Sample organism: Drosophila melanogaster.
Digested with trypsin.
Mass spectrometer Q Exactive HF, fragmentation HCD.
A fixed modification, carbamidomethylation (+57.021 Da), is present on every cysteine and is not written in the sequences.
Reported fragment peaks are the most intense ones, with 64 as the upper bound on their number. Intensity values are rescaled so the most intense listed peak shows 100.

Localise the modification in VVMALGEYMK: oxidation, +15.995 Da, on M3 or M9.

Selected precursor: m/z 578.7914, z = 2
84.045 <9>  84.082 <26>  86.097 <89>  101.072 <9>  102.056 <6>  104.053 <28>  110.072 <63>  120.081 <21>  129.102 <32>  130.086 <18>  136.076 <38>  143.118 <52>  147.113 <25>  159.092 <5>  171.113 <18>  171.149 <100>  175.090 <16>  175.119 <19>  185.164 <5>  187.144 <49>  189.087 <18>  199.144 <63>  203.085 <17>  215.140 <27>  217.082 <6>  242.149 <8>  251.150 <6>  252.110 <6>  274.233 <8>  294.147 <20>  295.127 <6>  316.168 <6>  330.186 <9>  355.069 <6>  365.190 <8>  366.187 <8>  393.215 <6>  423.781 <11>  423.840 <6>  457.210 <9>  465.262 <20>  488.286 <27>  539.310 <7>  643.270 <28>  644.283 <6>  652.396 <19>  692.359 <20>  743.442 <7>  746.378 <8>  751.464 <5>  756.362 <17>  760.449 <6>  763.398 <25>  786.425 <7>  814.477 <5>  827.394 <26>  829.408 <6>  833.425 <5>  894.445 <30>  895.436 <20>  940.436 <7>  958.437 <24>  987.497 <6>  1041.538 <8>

The answer is M9, corresponding to VVMALGEYM[+15.9949]K. Take y2 at 294.147, y5 at 643.270 and y7 at 827.394: this evidence fits M9 and not M3.

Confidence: 0.99
Marked peaks:
a2	171.149
Imm-L/I	86.097
b2	199.144
internal-LG-CO	143.118
Imm-Y	136.076
y1-H2O	129.102
y8-CH4SO	894.445
Imm-M	104.053
y5	643.270
y7	827.394
Imm-K-NH3	84.082
y1	147.113
y7-CH4SO	763.398
y8	958.437
y6-CH4SO	692.359
y2	294.147
internal-LG	171.113
y1-NH3	130.086
y6	756.362
internal-MA	203.085
internal-MA-CO	175.090
b3	330.186
Imm-E-H2O	84.045
y3	457.210
internal-ALG	242.149
y8-H2O	940.436
y3-CH4SO	393.215
internal-MAL	316.168
Imm-E	102.056